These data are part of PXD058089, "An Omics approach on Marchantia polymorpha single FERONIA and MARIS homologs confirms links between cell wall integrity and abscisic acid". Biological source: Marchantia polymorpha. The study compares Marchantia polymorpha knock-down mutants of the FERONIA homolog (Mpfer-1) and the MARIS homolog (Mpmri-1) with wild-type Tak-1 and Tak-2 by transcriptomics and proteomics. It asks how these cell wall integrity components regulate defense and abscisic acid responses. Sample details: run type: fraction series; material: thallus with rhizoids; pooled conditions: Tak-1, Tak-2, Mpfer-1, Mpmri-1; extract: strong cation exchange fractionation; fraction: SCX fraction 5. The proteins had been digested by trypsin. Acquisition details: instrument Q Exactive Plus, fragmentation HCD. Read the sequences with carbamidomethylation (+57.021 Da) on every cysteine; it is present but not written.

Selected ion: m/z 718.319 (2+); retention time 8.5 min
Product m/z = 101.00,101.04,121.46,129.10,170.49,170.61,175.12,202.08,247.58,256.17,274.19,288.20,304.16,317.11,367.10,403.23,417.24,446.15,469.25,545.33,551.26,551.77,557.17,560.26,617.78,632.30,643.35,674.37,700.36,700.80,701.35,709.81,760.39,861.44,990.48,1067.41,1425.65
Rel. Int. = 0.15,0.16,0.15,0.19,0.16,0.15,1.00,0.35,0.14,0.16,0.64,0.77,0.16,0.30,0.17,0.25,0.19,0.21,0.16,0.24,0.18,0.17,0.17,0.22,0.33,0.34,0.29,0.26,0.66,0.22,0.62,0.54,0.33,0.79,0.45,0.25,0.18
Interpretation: SNDEETKNDEVR
Probability correct: 0.99
Other possibilities: -
Modified residues: none | Molecular formula: C55H90N18O27 | Explained intensity: 51% | Bonds covered: 9 of 11 | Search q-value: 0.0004 | From protein: Calcium-transporting ATPase (AXG93_4492s1310, A0A176W5D5) | Protein positions: 946-957 | Measured neutral mass: 1434.623 Da | Order taken from the database: S1-N2, N8-D9
Fragment matches: 175.12 -> y1, 274.19 -> y2, 403.23 -> y3, 632.30 -> y5, 760.39 -> y6, 861.44 -> y7, 990.48 -> y8, 560.26 -> y9 2+, 617.78 -> y10 2+, 202.08 -> b2, 317.11 -> b3, 446.15 -> b4, 551.26 -> y9-H2O 2+, 709.81 -> prec-NH3 2+